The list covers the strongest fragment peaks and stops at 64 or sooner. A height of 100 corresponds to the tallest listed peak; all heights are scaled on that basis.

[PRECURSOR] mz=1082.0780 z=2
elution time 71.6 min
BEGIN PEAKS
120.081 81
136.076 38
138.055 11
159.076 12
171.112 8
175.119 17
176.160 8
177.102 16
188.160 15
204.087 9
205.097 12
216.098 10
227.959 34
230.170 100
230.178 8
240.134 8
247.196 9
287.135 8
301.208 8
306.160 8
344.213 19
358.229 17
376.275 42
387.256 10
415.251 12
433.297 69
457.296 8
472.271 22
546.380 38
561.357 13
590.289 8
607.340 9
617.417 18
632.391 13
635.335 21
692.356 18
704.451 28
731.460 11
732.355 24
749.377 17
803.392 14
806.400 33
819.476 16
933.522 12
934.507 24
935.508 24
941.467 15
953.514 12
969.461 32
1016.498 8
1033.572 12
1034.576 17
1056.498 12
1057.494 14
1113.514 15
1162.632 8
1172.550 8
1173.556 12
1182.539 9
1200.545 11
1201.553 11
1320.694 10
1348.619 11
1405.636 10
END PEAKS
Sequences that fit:
1. (tmt)-QVC(cam)DAVNTISDVAQGK(tmt) (prob. 99%)
Chemical formula: C85[13C]8H157N23[15N]2O31S; Theoretical neutral mass: 2162.1407 Da; Precursor error: +0.3 ppm; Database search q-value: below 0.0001
Peak assignments: [(230.17, "whole tag"), (358.23, "b1"), (376.28, "y1"), (433.30, "y2"), (457.30, "b2"), (561.36, "y3"), (632.39, "y4"), (731.46, "y5"), (732.36, "b4"), (803.39, "b5"), (933.52, "y7"), (1016.50, "b7")]

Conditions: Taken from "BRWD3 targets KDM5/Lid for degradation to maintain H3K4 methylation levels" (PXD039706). The sample analysed here came from Drosophila melanogaster. Sample details: material: embryos; time: 18-24 h after egg laying; extract: anti-HA immunoprecipitation; mixed conditions: BRWD3-HA IP and Oregon-R control IP, 3 replicates each. The digestion used trypsin. Acquisition details: instrument Orbitrap Fusion, fragmentation HCD.